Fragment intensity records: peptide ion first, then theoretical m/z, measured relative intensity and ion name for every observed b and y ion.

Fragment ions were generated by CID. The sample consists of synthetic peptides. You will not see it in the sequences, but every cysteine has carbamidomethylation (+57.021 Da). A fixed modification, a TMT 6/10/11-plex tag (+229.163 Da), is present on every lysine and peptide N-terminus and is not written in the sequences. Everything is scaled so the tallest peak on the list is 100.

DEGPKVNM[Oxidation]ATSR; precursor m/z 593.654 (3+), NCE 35
mz:345.197 int:75 (b1)
mz:474.240 int:75 (b2)
mz:493.290 int:25 (b5++)
mz:542.824 int:25 (b6++)
mz:599.845 int:75 (b7++)
mz:653.361 int:100 (y10++)
mz:673.363 int:25 (b8++)
mz:708.881 int:50 (b9++)
mz:717.882 int:100 (y11++)
mz:794.383 int:25 (y7)
mz:802.921 int:50 (b11++)

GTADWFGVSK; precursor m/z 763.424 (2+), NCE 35
mz:287.192 int:2 (b1)
mz:376.276 int:8 (y1)
mz:388.239 int:5 (b2)
mz:459.276 int:5 (b3)
mz:463.308 int:20 (y2)
mz:476.776 int:3 (y6++)
mz:562.376 int:5 (y3)
mz:574.303 int:100 (b4)
mz:619.398 int:24 (y4)
mz:620.332 int:5 (y9++)
mz:766.466 int:2 (y5)
mz:907.451 int:13 (b6)
mz:952.545 int:75 (y6)
mz:964.473 int:9 (b7)
mz:1063.541 int:12 (b8)
mz:1067.572 int:7 (y7)
mz:1138.609 int:5 (y8)
mz:1150.573 int:4 (b9)
mz:1239.657 int:2 (y9)

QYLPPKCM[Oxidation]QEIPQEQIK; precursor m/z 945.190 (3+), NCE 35
mz:358.229 int:16 (b1)
mz:376.276 int:16 (y1)
mz:486.290 int:5 (y6++)
mz:489.360 int:5 (y2)
mz:521.292 int:26 (b2)
mz:617.418 int:11 (y3)
mz:634.376 int:58 (b3)
mz:673.389 int:5 (b7++)
mz:746.461 int:11 (y4)
mz:810.936 int:5 (b9++)
mz:874.520 int:5 (y5)
mz:875.457 int:42 (b10++)
mz:931.999 int:26 (b11++)
mz:971.572 int:100 (y6)
mz:1052.071 int:11 (y13++)
mz:1084.656 int:16 (y7)
mz:1100.597 int:79 (y14++)
mz:1109.076 int:5 (b14++)
mz:1157.139 int:11 (y15++)
mz:1229.647 int:16 (b16++)
mz:1238.671 int:5 (y16++)

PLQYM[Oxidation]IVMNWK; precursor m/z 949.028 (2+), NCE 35
mz:376.276 int:33 (y1)
mz:562.355 int:33 (y2)
mz:568.366 int:67 (b3)
mz:676.398 int:67 (y3)
mz:731.429 int:67 (b4)
mz:807.438 int:100 (y4)
mz:906.507 int:100 (y5)
mz:1019.591 int:33 (y6)

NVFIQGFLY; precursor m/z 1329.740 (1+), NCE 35
mz:443.282 int:10 (b2)
mz:590.350 int:28 (b3)
mz:703.434 int:31 (b4)
mz:831.493 int:38 (b5)
mz:888.514 int:27 (b6)
mz:1035.583 int:85 (b7)
mz:1148.667 int:100 (b8)

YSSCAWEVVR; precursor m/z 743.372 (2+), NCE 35
mz:274.187 int:7 (y2)
mz:344.692 int:3 (y5++)
mz:373.256 int:39 (y3)
mz:393.234 int:27 (b1)
mz:480.266 int:19 (b2)
mz:502.298 int:9 (y4)
mz:547.258 int:2 (y9++)
mz:567.298 int:14 (b3)
mz:688.378 int:21 (y5)
mz:727.328 int:53 (b4)
mz:759.415 int:19 (y6)
mz:798.365 int:90 (b5)
mz:919.445 int:17 (y7)
mz:984.445 int:50 (b6)
mz:1006.477 int:29 (y8)
mz:1093.510 int:84 (y9)
mz:1113.487 int:100 (b7)
mz:1212.556 int:55 (b8)
mz:1311.624 int:51 (b9)

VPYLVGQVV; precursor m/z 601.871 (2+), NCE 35
mz:217.155 int:29 (y2)
mz:329.239 int:57 (b1)
mz:402.235 int:43 (y4)
mz:501.303 int:57 (y5)
mz:589.355 int:29 (b3)
mz:614.387 int:14 (y6)
mz:702.439 int:71 (b4)
mz:801.507 int:100 (b5)
mz:874.503 int:86 (y8)
mz:986.587 int:71 (b7)

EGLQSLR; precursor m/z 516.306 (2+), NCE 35
mz:175.119 int:58 (y1)
mz:252.150 int:2 (y4++)
mz:288.203 int:12 (y2)
mz:337.203 int:2 (y6++)
mz:359.213 int:44 (b1)
mz:375.235 int:15 (y3)
mz:416.234 int:22 (b2)
mz:503.294 int:29 (y4)
mz:529.318 int:45 (b3)
mz:616.378 int:53 (y5)
mz:657.377 int:78 (b4)
mz:673.399 int:81 (y6)
mz:744.409 int:100 (b5)
mz:857.493 int:74 (b6)

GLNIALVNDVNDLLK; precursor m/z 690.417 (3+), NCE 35
mz:359.239 int:3 (y4++)
mz:376.276 int:100 (y1)
mz:400.276 int:2 (b2)
mz:465.795 int:3 (y6++)
mz:489.360 int:63 (y2)
mz:514.319 int:3 (b3)
mz:580.330 int:8 (y8++)
mz:602.444 int:14 (y3)
mz:627.403 int:7 (b4)
mz:629.864 int:5 (y9++)
mz:698.440 int:14 (b5)
mz:717.471 int:12 (y4)
mz:778.466 int:3 (y12++)
mz:811.524 int:20 (b6)
mz:831.514 int:20 (y5)
mz:892.030 int:2 (y14++)
mz:910.592 int:25 (b7)
mz:930.582 int:7 (y6)
mz:1024.635 int:3 (b8)
mz:1045.609 int:3 (y7)
mz:1159.652 int:3 (y8)
mz:1238.731 int:3 (b10)